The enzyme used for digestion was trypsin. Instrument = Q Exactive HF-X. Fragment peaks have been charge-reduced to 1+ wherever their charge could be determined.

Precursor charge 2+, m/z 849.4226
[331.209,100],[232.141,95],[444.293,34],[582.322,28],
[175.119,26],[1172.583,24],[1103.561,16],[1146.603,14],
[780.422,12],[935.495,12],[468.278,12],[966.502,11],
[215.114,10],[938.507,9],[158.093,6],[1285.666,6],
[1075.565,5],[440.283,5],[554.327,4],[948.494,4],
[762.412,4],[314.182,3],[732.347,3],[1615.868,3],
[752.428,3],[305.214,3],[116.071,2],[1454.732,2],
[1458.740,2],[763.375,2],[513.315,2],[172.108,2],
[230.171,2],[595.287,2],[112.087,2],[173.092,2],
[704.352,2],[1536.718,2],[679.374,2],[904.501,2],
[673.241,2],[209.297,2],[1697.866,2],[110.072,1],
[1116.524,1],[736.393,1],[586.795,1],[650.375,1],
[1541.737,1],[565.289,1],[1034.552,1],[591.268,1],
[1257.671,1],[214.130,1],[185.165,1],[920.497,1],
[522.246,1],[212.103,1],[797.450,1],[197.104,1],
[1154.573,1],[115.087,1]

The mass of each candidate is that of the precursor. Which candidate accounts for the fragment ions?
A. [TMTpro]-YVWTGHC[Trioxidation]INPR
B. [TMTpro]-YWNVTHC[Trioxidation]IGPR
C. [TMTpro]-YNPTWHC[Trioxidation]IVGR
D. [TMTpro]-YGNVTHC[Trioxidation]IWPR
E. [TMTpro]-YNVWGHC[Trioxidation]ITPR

[TMTpro]-YNPTWHC[Trioxidation]IVGR, listed as C.

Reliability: very likely
Labelled peaks:
110.072  imm(H)
112.087  imm(R-NH3)
158.093  y1-NH3
175.119  y1
212.103  int. NP
214.130  y2-H2O
215.114  y2-NH3
232.141  y2
305.214  whole tag
314.182  y3-NH3
331.209  y3
440.283  a1
444.293  y4
468.278  b1
522.246  int. PTWH
554.327  a2
565.289  b2-NH3
582.322  b2
595.287  y5
673.241  int. PTWHC[Trioxidation]
679.374  b3
732.347  y6
752.428  a4
762.412  b4-H2O
780.422  b4
938.507  a5
948.494  b5-H2O
966.502  b5
1075.565  a6
1103.561  b6
1116.524  y9